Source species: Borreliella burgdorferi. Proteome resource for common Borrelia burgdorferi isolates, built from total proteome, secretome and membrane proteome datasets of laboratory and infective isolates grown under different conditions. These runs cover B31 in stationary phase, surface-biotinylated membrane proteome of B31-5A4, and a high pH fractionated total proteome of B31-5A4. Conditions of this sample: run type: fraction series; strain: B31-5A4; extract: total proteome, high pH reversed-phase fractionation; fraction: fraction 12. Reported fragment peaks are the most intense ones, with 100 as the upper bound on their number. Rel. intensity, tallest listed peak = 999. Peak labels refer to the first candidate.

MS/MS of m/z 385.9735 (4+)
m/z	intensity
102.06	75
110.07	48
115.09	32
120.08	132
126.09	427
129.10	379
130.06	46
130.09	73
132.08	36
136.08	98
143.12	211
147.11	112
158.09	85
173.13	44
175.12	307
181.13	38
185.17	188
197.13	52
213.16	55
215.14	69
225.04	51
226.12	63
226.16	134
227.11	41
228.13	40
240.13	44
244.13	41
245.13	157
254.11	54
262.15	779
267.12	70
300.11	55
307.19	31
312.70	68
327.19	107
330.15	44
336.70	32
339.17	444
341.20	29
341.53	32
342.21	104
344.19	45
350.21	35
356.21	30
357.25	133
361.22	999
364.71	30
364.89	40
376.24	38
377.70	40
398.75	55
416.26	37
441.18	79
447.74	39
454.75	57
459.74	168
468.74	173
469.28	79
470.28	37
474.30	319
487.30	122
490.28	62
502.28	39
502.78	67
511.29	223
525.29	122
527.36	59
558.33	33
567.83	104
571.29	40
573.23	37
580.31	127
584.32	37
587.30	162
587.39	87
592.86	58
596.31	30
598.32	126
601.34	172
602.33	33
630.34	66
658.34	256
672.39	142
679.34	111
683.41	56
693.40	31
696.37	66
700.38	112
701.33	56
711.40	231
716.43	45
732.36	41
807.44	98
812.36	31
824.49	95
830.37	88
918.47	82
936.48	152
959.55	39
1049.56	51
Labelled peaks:
  175.12 y1 +R
  262.15 y2 +S
  361.22 y3 +V
  474.30 y4 +L
  587.39 y5 +I
  716.43 y6 +E
  959.55 y8 +DK
  592.86 y10^2+ +PK
  158.09 y1-17
  245.13 y2-17
  344.19 y3-17
  339.17 b3-18
  679.34 b6-18
  807.44 b7-18
  936.48 b8-18
  468.74 b8-18^2+
  1049.56 b9-18
  525.29 b9-18^2+
  469.28 int. KPKD
  598.32 int. PKDKE
  711.40 int. PKDKEI
  102.06 imm(E)
  470.28 int. KPKD isotope
Best candidate: [Acetyl]-EGKPKDKEILVSR
Assignment confidence: 99%
PTMs: acetylation on the N-terminus | Elemental formula: C67H117N19O22 | Monoisotopic mass: 1539.8621 Da | Error: +1.8 ppm | Bonds covered: 8 of 12 | Order not shown by the fragments: E1-K3, P4-K5, D6-K7